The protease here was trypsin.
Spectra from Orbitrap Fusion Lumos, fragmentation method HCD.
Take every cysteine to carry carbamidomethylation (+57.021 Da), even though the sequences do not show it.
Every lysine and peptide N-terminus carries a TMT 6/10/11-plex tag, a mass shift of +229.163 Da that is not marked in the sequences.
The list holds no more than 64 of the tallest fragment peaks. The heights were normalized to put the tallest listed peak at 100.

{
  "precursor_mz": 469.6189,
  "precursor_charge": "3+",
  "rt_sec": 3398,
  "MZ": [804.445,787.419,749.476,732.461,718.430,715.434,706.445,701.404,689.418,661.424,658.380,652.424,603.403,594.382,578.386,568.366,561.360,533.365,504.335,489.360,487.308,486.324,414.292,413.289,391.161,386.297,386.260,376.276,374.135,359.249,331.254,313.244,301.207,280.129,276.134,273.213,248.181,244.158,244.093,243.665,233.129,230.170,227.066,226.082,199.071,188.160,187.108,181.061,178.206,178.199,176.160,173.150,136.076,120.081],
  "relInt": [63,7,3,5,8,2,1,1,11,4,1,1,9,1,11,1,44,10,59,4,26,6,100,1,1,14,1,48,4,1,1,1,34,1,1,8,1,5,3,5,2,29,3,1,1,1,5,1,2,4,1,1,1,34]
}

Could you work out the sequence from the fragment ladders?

Given a precursor m/z of 469.6189 and a charge of 3+, the neutral mass equals 1405.835 Da.

y series (read from the C-terminus; start 19.018, water plus a proton):
y1 376.276: +357.258 = K(+229.16)
y2 504.335: +128.059 = Q
y3 603.403: +99.068 = V
y4 718.430: +115.027 = D
Beyond the last y ion, up to the whole peptide (MH+): 688.41 = a gap, left open

b series, N-terminal residue first, counted from a proton (1.007):
b1 301.207: +300.200 = A with the terminal +229.16
b2 414.292: +113.085 = L/I
b3 561.360: +147.068 = F
b4 689.418: +128.058 = Q
b5 804.445: +115.027 = D
Beyond the last b ion, up to the whole peptide (MH+, less water): 584.39 = a gap, left open

So the match is ALFQDVQK, and its mass works out to 1405.833 Da. The ladders do not distinguish L from I.

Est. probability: 0.99
Identified fragments:
y1	376.276
y2	504.335
y3	603.403
y4	718.430
b1	301.207
b2	414.292
b3	561.360
b4	689.418
b5	804.445
y1-NH3	359.249
y2-H2O	486.324
y2-NH3	487.308
y2-NH3²⁺	244.158
y4-NH3	701.404
b5-NH3	787.419
a1	273.213
a2	386.297
a3	533.365
a4	661.424
QD internal	244.093
FQ internal	276.134
FQD internal	391.161
imm(F)	120.081
whole tag	230.170